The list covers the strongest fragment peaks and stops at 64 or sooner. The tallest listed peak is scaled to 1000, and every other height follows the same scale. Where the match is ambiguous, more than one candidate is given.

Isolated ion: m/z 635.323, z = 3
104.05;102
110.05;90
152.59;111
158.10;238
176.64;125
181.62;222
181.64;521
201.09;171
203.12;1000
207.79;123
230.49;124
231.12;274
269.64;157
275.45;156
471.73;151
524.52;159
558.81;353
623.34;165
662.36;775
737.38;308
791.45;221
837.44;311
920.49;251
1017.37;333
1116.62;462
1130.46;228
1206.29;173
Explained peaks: 791.45 (y6), 920.49 (y7), 1116.62 (y9), 558.81 (y9^2), 623.34 (y10^2), 737.38 (y12^2), 837.44 (y14^2), 231.12 (b2), 203.12 (a2), 201.09 (internal AE), 104.05 (M immonium)
Best candidate: MVAELDEPVEQNFVRK
Probability correct: 0.90
Modified residues: none
Calculated monoisotopic mass: 1902.9509 Da
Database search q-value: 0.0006

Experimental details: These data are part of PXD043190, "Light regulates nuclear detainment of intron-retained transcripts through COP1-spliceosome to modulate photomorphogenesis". Source organism: Arabidopsis thaliana. Sample conditions: genotype: DCS3 overexpression (HA tag); treatment: immunoprecipitation bait DCS3 (HA tag). Enzymatic digestion was performed using trypsin. How were the spectra acquired? On Orbitrap Fusion, using HCD.